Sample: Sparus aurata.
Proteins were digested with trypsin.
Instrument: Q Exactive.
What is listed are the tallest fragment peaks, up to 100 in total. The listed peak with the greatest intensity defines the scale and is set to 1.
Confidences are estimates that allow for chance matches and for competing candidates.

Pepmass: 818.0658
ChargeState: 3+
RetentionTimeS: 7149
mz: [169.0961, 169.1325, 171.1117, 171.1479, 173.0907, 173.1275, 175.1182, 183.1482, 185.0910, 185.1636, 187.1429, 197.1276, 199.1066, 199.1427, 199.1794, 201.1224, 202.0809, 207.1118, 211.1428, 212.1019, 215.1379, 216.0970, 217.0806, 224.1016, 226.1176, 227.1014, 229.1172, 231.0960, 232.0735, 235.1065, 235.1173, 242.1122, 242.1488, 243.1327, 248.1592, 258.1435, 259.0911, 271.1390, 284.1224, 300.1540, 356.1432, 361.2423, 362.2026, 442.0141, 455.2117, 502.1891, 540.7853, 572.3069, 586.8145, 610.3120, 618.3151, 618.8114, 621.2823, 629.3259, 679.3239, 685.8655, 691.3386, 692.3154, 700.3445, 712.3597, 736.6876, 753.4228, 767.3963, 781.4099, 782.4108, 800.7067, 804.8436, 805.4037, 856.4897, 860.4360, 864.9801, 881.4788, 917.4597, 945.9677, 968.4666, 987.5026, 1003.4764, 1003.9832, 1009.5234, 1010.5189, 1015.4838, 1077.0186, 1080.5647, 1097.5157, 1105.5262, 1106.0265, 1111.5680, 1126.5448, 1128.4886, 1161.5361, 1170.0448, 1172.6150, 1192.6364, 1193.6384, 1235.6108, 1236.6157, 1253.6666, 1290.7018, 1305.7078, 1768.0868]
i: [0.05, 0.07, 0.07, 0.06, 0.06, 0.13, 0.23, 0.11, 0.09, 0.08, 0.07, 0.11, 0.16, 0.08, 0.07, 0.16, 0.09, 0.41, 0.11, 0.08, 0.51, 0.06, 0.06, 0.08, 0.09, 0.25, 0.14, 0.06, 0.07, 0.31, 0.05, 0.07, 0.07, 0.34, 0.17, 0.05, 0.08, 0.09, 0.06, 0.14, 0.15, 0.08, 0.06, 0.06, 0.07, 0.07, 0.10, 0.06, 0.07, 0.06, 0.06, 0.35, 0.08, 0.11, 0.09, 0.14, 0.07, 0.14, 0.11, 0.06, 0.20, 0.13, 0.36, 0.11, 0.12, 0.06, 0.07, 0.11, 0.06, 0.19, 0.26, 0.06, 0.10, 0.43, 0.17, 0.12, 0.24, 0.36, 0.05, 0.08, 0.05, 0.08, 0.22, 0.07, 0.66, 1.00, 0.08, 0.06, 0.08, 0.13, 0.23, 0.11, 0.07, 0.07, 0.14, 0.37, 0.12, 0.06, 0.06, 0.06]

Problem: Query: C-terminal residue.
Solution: Arginine [R].

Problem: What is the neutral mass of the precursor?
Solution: Neutral mass: 2451.176 Da; formula: (m/z − 1.00728) × 3.

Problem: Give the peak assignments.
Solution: 175.1182 is y1, 987.5026 is y8, 572.3069 is y9²⁺, 629.3259 is y10²⁺, 685.8655 is y11²⁺, 767.3963 is y12²⁺, 860.4360 is y13²⁺, 917.4597 is y14²⁺, 945.9677 is y15²⁺, 1003.4764 is y16²⁺, 1077.0186 is y17²⁺, 1105.5262 is y18²⁺, 1170.0448 is y19²⁺, 243.1327 is b2, 300.1540 is b3, 1161.5361 is y19-NH3²⁺, 215.1379 is a2, 1003.9832 is y16²⁺ iso1, 1106.0265 is y18²⁺ iso1

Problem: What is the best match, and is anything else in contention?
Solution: IEGFDGNWYLNRPNVQLTC(cam)R 99%
Another precursor seems to contribute: SFYPEEVSSM(ox)VLTK, charge 2, m/z 816.90; its peaks: 235.1065 is b2, 248.1592 is y2, 361.2423 is y3, 781.4099 is y7, 1009.5234 is y9, 1235.6108 is y11